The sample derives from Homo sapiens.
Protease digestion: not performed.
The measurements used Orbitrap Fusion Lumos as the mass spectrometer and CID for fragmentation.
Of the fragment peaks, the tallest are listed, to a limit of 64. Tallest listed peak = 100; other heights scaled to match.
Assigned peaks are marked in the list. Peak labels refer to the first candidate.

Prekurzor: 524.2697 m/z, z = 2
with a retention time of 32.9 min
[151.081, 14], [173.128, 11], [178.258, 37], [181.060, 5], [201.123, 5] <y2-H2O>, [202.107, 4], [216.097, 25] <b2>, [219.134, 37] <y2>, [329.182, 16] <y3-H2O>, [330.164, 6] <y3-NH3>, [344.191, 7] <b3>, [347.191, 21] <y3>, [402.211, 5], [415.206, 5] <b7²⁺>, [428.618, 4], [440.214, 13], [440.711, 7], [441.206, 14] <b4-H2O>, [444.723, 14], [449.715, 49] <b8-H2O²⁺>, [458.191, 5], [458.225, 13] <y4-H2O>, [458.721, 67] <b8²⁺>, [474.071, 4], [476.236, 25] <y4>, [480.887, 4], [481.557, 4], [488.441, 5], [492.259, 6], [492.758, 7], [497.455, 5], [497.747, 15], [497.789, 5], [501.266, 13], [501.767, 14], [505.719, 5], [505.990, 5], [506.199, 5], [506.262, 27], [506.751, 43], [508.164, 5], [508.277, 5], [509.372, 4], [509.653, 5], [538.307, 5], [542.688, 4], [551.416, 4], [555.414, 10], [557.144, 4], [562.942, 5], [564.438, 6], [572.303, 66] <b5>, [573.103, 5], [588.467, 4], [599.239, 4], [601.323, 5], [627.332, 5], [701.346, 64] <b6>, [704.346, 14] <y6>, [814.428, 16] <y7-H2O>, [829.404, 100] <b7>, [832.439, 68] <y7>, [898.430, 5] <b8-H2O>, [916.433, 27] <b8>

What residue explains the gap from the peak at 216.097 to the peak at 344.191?
A difference of 128.094 is observed; it matches lysine (K), residue mass 128.095.

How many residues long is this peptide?
It contains 9 residues.

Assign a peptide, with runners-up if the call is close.
SQKDIEQSI 0.99